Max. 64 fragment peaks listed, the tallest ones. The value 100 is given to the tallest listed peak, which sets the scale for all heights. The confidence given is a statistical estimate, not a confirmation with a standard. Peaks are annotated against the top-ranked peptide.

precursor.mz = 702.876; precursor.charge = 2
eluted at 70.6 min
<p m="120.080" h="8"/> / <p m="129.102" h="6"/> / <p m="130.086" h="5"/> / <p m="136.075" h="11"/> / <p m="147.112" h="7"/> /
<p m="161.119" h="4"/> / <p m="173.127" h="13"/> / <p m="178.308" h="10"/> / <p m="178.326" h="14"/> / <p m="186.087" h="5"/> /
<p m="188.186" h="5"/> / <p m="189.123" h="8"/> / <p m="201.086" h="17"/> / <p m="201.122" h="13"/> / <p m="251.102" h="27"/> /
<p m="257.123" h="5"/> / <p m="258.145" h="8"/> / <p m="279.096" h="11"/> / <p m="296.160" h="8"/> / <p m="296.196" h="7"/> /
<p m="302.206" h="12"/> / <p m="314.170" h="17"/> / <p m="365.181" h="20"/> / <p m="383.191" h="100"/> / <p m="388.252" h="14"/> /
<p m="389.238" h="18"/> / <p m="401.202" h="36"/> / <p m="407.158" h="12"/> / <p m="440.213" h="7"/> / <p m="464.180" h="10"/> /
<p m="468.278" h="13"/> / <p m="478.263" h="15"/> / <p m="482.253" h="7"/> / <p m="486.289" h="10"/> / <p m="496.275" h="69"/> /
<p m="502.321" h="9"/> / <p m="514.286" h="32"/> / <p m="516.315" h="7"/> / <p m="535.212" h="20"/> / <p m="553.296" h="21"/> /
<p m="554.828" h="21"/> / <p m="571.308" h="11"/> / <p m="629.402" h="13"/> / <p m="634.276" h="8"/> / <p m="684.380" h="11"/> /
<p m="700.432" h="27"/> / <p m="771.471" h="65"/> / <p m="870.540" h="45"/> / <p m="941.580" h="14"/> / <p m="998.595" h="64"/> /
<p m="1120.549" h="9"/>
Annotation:
147.112	y_1 +K
388.252	y_4 +AAV
516.315	y_5 +Q
629.402	y_6 +L
700.432	y_7 +A
771.471	y_8 +A
870.540	y_9 +V
941.580	y_10 +A
998.595	y_11 +G
279.096	b_2 +DY
407.158	b_3 +Q
464.180	b_4 +G
535.212	b_5 +A
634.276	b_6 +V
129.102	y_1-H2O
130.086	y_1-NH3
251.102	a_2
257.123	QGA internal
136.075	imm Y
Candidate: DYQGAVAALQAAVK
Match probability: 99%
Alternatives: none
Chemical formula: C62H101N17O20; Theoretical neutral mass: 1403.7409 Da; Intensity explained: 40%; Bonds covered: 10 of 13; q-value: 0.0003; From protein: Proteophosphoglycan 5 (FGENESH: predicted gene_1.325, A0A0K3C4D8); Location: 543-556; Neutral mass: 1403.737 Da; Order not shown by the fragments: D1-Y2, A11-V13

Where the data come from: Species in the dataset: Yarrowia lipolytica and Rhodotorula toruloides. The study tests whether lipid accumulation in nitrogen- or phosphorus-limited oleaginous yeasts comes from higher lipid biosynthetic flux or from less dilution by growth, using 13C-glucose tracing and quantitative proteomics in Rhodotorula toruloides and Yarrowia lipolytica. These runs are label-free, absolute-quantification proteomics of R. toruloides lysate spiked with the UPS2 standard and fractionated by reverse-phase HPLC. Sample details: strain: IFO0880; material: cells; method: label-free data-dependent acquisition, Orbitrap Fusion Lumos. Cleavage enzyme: trypsin. Fragmentation: HCD.